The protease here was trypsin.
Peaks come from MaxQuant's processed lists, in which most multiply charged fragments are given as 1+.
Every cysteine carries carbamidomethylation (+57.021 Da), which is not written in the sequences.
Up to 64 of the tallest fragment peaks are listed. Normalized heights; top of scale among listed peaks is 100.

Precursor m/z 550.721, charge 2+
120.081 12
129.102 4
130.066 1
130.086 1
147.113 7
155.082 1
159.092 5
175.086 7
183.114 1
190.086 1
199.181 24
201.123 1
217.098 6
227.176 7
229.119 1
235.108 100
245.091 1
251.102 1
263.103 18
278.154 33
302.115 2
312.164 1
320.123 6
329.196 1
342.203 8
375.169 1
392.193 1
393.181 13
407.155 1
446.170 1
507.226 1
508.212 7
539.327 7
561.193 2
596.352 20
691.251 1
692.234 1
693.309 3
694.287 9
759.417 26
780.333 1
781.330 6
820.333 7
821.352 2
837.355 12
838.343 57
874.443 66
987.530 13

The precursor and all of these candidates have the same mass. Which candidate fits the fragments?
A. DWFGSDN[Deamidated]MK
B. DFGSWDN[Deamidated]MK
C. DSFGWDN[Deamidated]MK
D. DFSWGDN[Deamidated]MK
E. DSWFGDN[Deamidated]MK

(B)

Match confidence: 98%
Matched peaks: {"235.11": "a2", "838.34": "y7", "278.15": "y2", "263.10": "b2", "393.18": "y3", "120.08": "imm(F)", "694.29": "y5", "147.11": "y1", "820.33": "y7-18", "508.21": "y4", "320.12": "b3", "781.33": "y6", "159.09": "imm(W)", "129.10": "y1-18", "302.12": "b3-18", "245.09": "b2-18", "446.17": "int GSWD", "407.16": "b4", "130.09": "y1-17", "375.17": "y3-18"}